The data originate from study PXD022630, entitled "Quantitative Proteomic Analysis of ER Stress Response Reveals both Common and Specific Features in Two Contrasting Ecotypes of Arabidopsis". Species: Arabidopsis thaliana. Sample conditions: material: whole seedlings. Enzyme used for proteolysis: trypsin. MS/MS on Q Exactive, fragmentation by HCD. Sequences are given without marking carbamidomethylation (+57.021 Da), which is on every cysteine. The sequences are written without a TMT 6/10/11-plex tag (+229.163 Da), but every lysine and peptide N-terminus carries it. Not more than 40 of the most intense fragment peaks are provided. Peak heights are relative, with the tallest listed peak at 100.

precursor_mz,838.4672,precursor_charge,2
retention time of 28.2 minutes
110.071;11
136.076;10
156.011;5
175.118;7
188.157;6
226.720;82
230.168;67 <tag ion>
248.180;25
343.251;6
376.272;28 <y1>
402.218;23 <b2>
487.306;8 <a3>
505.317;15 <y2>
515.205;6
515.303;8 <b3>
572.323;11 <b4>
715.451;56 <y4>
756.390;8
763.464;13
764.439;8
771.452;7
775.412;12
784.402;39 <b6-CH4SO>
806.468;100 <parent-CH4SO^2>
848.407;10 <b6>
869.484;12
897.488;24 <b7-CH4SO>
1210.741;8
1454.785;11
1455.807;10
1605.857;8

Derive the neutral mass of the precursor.
Mass (neutral) 1674.920 Da, computed as (m/z − 1.00728) × 2.

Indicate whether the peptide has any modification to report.
Yes, report oxidation on M5.

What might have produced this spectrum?
1. GDLGM(ox)EIPIEK | 99%

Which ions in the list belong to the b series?
b2, b3, b4 and b6.

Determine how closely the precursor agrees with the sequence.
From the calculated m/z, 838.4707, an error of -4.1 ppm follows.

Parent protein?
Probable pyruvate kinase, cytosolic isozyme (At4g26390, O65595), residues 252 to 262; number of other genes with the same peptide: 20.

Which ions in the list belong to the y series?
y1, y2 and y4.